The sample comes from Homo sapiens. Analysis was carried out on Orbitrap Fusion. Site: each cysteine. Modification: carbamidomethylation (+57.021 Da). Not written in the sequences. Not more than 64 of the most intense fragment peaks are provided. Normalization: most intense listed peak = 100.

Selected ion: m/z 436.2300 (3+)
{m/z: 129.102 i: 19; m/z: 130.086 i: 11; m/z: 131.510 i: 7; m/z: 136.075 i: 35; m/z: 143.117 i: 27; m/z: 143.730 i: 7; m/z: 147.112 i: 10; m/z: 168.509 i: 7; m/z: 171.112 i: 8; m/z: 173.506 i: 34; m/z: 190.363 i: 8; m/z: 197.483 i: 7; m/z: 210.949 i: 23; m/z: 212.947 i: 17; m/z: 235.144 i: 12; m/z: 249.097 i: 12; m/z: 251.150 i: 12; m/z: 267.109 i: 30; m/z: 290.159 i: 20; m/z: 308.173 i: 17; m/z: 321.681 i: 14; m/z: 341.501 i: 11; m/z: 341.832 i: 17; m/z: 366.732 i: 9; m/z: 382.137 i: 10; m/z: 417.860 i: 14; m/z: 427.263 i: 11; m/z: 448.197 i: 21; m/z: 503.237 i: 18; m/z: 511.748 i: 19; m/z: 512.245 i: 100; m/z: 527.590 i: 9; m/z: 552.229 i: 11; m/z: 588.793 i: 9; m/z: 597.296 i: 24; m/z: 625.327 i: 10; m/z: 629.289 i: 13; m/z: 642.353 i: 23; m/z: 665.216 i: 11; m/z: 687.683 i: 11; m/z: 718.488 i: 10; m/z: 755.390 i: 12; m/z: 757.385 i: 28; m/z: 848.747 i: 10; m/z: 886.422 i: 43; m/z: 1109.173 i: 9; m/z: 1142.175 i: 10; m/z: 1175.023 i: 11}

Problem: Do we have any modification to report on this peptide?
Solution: Yes, it is modified: a heavy SILAC label on R10.

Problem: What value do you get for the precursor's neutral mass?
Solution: With 1.00728 as the proton mass, (m/z − 1.00728) × 3 = 1305.668 Da.

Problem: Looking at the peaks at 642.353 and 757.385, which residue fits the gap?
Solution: The peaks are 115.032 apart, matching aspartate (D) with residue mass 115.027.

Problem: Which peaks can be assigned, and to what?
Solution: 129.10 -> y1-H2O, 130.09 -> y1-NH3, 143.12 -> a2, 147.11 -> y1, 171.11 -> b2, 249.10 -> internal HE-H2O, 251.15 -> internal IH, 267.11 -> internal HE, 308.17 -> internal GIH, 321.68 -> y5^2, 341.83 -> y8^3, 382.14 -> internal HED, 427.26 -> y3, 503.24 -> y8-H2O^2, 512.25 -> y8^2, 597.30 -> y10^2, 625.33 -> y5-NH3, 642.35 -> y5, 757.39 -> y6, 886.42 -> y7

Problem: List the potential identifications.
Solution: LGIHEDSQNR[Label:13C(6)15N(4)]K
Certainty: high, 99%
Alternative assignments: none